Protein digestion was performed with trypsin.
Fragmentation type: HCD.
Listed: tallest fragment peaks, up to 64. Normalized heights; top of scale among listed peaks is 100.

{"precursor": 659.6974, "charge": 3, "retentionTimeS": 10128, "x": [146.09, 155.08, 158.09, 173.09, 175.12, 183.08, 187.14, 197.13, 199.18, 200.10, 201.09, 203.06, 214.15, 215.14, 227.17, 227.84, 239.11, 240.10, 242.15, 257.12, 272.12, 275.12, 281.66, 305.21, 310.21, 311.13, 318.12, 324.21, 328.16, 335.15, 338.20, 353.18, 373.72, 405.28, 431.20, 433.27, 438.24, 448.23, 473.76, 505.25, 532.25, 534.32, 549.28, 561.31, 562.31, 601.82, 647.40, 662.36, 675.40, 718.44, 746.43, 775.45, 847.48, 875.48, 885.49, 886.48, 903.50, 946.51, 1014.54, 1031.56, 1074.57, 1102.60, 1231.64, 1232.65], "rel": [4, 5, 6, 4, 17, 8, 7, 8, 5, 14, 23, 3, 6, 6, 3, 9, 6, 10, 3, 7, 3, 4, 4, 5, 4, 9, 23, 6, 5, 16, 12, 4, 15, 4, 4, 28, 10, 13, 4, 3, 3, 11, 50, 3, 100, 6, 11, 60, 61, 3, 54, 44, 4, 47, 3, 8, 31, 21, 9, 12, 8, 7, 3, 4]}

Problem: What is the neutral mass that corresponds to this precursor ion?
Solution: Subtract 1.00728 from the m/z and multiply the result by 3: 1976.070 Da.

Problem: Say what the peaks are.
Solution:
y1 +R 175.12
y2 +C(cam) 335.15
y3 +I 448.23
y4 +T 549.28
y5 +I 662.36
y6 +L 775.45
y7 +Q 903.50
y8 +Q 1031.56
y9 +A 1102.60
y10 +E 1231.64
b1 +(tmtpro)-Q 433.27
b2 +E 562.31
b3 +I 675.40
b4 +A 746.43
b5 +E 875.48
b6 +A 946.51
b7 +Q 1074.57
y1-NH3 158.09
y2-NH3 318.12
y3-NH3 431.20
y4-NH3 532.25
y7-H2O 885.49
y7-NH3 886.48
y8-NH3 1014.54
a1 405.28
a2 534.32
a3 647.40
a4 718.44
a5 847.48
int. AE-CO 173.09
int. AE-H2O 183.08
int. IT-CO 187.14
int. IT-H2O 197.13
int. LI-CO 199.18
int. AQ 200.10
int. AE 201.09
int. QL-CO 214.15
int. IT 215.14
int. LI 227.17
int. QL 242.15
int. QQ 257.12
int. AEA 272.12
int. AQQ 328.16
whole tag 305.21
y10 isotope 1232.65

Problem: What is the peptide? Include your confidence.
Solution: {"(tmtpro)-QEIAEAQQLITIC(cam)R": "secure"}

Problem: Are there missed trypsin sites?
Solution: It has none.

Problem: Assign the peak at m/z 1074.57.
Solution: Ion b7 is the peak at m/z 1074.57: the first 7 residues (QEIAEAQ), charge 1+.

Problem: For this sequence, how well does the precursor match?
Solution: The computed m/z is 659.6968; the error is therefore +0.9 ppm.